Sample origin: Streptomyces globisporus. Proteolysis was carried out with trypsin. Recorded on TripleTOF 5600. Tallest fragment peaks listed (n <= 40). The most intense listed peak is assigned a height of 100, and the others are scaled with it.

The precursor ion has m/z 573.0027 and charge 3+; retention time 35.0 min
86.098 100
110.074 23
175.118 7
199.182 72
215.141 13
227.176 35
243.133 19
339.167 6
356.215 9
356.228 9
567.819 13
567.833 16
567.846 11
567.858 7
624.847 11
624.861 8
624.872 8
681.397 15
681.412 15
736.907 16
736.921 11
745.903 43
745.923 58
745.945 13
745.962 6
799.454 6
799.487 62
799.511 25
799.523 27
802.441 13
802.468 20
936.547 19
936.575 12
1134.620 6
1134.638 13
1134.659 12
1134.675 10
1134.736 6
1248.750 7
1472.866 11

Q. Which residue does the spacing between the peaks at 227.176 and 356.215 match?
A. The observed gap, 129.039, agrees with the residue mass of glutamate (E), 129.043.

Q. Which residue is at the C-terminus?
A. Arginine, i.e. R.

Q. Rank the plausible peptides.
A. ILELNPTHPLITSLR, probability 99%

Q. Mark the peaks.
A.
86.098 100 imm. L/I
110.074 23 imm. H
175.118 7 y1
199.182 72 a2
215.141 13 int IT
227.176 35 b2
243.133 19 int LE
339.167 6 none
356.215 9 b3
356.228 9 none
567.819 13 none
567.833 16 y10++
567.846 11 none
567.858 7 none
624.847 11 none
624.861 8 y11++
624.872 8 none
681.397 15 y12++
681.412 15 none
736.907 16 none
736.921 11 y13-H2O++
745.903 43 none
745.923 58 y13++
745.945 13 none
745.962 6 none
799.454 6 none
799.487 62 none
799.511 25 y7
799.523 27 none
802.441 13 none
802.468 20 y14++
936.547 19 none
936.575 12 y8
1134.620 6 none
1134.638 13 none
1134.659 12 y10
1134.675 10 none
1134.736 6 none
1248.750 7 none
1472.866 11 none

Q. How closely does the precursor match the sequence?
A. From the calculated m/z, 573.0051, an error of -4.2 ppm follows.

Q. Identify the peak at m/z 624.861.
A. m/z: 624.861 | Ion: y11++ | Description: the last 11 residues (NPTHPLITSLR), charge 2+